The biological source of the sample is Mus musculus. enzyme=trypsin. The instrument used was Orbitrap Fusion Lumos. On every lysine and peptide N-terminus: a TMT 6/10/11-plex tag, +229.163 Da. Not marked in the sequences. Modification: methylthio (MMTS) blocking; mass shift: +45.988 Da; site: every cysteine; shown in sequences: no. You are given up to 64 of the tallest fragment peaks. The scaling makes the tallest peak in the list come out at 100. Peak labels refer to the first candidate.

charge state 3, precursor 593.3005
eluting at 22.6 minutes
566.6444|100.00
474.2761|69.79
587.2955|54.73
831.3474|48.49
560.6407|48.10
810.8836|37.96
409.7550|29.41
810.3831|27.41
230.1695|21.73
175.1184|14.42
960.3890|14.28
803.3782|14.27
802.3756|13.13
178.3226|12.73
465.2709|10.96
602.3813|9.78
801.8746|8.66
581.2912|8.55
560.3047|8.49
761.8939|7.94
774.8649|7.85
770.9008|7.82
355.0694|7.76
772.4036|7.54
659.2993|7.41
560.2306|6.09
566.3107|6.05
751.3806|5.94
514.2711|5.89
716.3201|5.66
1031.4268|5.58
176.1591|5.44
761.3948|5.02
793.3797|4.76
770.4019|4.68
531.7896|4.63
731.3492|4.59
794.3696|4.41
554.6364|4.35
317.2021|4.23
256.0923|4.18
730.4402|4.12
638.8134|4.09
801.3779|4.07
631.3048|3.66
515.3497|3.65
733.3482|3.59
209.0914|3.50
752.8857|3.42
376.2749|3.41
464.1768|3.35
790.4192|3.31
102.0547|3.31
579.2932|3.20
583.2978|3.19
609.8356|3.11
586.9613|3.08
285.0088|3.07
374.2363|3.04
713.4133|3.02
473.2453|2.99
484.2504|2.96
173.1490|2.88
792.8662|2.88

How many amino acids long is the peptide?
Residues: 11.

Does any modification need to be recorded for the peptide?
Yes, the peptide has phosphorylation on Y2.

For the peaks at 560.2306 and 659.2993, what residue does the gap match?
Subtraction gives 99.0687, which matches the residue mass of valine (V) (99.0684).

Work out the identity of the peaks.
  102.0547 immonium E
  175.1184 y1
  230.1695 cleaved tag
  317.2021 b1
  374.2363 y4(2+)
  409.7550 y5(2+)
  465.2709 y6-H2O(2+)
  474.2761 y6(2+)
  515.3497 y2-NH3
  531.7896 y7(2+)
  560.2306 b2
  560.3047 y8(2+)
  560.6407 prec-H3PO4(3+)
  587.2955 prec-H2O(3+)
  602.3813 y3-NH3
  609.8356 y9(2+)
  631.3048 a3
  659.2993 b3
  716.3201 b4
  730.4402 y4-NH3
  731.3492 y10(2+)
  793.3797 b10-H2O(2+)
  831.3474 b5
  960.3890 b6
  1031.4268 b7

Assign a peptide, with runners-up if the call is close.
1. SY[+79.9663]VGDEAQSKR	very high, 99%